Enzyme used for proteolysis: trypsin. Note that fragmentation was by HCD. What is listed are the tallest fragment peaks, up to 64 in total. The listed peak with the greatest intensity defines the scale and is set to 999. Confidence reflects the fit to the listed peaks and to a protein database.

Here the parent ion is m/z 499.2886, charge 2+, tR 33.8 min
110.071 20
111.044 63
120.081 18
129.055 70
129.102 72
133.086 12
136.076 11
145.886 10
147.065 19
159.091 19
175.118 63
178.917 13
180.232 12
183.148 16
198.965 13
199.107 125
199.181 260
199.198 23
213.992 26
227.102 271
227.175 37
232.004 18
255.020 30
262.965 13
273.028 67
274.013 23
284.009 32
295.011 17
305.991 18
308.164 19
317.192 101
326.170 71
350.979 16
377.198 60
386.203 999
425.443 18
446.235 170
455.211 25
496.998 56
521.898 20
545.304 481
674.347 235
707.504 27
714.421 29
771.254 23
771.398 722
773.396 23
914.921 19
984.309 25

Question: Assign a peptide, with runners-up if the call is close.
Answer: LLPQ(+0.98)VEAAR
ID confidence: 99%

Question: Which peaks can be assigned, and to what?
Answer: y1 = 175.118, int(PQ(+0.98)-CO) = 199.107, a2 = 199.181, int(PQ(+0.98)) = 227.102, b2 = 227.175, y3 = 317.192, int(PQ(+0.98)V) = 326.170, y7-H2O^2 = 377.198, y7^2 = 386.203, y4 = 446.235, int(PQ(+0.98)VE) = 455.211, y5 = 545.304, y6 = 674.347, y7 = 771.398

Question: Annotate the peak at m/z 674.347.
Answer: The peak at m/z 674.347 comes from y6, that is, the last 6 residues (QVEAAR), charge 1+.

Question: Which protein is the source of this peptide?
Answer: Centrosomal AT-AC splicing factor (CENATAC, Q86UT8), residues 37 to 45.

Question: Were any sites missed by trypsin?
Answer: Count: 0.